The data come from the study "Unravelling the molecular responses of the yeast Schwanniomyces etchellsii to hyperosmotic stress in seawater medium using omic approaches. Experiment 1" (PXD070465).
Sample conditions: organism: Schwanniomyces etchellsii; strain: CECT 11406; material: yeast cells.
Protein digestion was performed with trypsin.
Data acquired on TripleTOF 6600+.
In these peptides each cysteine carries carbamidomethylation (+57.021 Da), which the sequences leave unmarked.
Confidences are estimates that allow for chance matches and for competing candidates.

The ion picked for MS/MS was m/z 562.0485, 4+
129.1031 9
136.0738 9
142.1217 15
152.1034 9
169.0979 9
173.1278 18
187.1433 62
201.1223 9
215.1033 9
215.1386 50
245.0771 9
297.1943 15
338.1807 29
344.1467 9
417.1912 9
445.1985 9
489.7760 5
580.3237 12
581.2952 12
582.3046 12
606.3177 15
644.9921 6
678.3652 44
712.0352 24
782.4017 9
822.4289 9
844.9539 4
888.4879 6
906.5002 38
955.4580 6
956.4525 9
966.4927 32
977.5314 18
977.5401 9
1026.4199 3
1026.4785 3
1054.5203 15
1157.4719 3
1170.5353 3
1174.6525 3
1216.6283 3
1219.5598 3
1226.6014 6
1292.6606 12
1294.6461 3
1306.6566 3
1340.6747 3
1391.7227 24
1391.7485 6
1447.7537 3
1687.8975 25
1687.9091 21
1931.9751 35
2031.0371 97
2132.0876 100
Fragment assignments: 2132.0876 y19 | 2031.0371 y18 | 187.1433 a2 | 215.1386 b2 | 906.5002 y7 | 1931.9751 y17 | 966.4927 y17 2+ | 338.1807 y2 | 1687.8975 y15 | 1391.7227 y12 | 173.1278 int(TV-CO) | 297.1943 int(PAK) | 606.3177 y16 3+ | 582.3046 y10 2+ | 1292.6606 y11 | 136.0738 imm(Y) | 169.0979 int(PA) | 201.1223 int(TV) | 245.0771 int(DE) | 344.1467 int(VDE) | 977.5401 y8 | 215.1033 int(VD) | 888.4879 y7-H2O
Peptide candidates:
#1 ITVDEPAKVEGEAPTKIEYR (0.99)
Mods: none | Calculated mass: 2244.1638 Da | Precursor error: +0.5 ppm | Intensity explained: 69% | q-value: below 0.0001 | Observed mass: 2244.165 Da